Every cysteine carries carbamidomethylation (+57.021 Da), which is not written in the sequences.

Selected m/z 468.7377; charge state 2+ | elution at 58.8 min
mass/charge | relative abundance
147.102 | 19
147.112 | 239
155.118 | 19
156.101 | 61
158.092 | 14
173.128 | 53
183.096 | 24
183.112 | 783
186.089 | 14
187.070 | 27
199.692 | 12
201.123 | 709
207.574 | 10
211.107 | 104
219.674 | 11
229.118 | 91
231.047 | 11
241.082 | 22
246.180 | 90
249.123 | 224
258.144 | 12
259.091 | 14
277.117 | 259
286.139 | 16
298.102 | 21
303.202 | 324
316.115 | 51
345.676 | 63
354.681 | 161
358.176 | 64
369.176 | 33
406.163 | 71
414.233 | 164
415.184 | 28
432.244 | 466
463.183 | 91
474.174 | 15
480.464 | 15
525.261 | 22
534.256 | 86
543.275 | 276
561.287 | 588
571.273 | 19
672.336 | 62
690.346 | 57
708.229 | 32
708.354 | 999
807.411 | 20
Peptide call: EVFEEGVK
Reliability: confident, 99%
Precursor error: +0.9 ppm; Share of listed intensity explained: 79%; Cleavages seen: 6 of 7; Neutral mass: 935.461 Da
Explained peaks: 147.112: y1; 246.180: y2; 303.202: y3; 432.244: y4; 561.287: y5; 708.354: y6; 354.681: y6^2+; 229.118: b2; 414.233: y4-H2O; 543.275: y5-H2O; 690.346: y6-H2O; 345.676: y6-H2O^2+; 211.107: b2-H2O; 358.176: b3-H2O; 201.123: a2; 187.070: EG internal; 241.082: EE-H2O internal; 249.123: FE-CO internal; 259.091: EE internal; 277.117: FE internal; 286.139: EGV internal; 298.102: EEG-H2O internal; 316.115: EEG internal; 406.163: FEE internal; 415.184: EEGV internal; 463.183: FEEG internal

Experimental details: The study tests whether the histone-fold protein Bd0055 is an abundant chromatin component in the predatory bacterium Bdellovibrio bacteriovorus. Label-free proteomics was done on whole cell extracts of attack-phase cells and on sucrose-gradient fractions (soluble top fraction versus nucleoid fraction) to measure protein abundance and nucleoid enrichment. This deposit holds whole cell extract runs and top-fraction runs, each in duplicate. Recorded for this sample: organism: Bdellovibrio bacteriovorus; material: cells; extract: whole cell extract; method: Q Exactive, HCD, 120 min gradient. Digestion of the proteins employed trypsin. MS2 fragmentation method: HCD.